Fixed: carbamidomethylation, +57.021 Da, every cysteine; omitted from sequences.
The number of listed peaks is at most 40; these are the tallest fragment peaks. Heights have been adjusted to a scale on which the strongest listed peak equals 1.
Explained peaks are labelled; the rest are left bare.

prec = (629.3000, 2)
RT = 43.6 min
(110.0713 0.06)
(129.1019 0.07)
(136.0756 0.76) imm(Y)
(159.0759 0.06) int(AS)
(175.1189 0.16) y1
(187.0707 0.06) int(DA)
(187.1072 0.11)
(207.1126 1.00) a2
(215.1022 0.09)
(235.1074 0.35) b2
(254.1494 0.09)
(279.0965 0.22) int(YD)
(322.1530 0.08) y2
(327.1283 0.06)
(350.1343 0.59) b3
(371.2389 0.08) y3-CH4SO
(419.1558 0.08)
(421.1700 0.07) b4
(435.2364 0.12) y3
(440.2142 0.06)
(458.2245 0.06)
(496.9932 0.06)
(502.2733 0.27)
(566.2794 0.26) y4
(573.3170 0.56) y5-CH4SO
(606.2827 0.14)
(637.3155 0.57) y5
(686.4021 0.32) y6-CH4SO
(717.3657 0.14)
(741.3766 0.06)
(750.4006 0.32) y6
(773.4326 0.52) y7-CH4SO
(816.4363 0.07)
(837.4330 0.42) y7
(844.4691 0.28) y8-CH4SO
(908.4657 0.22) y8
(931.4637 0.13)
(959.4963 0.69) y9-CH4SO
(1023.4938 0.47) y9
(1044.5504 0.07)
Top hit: AYDASLAMLM[+15.9949]R (98%)
Chemical formula: C53H88N14O17S2
Calculated mass: 1256.5893 Da
Explained intensity: 83%
Bond coverage: 9 of 10
Organism: Homo sapiens

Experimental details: Sample: Homo sapiens. Protease for the digest: trypsin. Fragmented using HCD.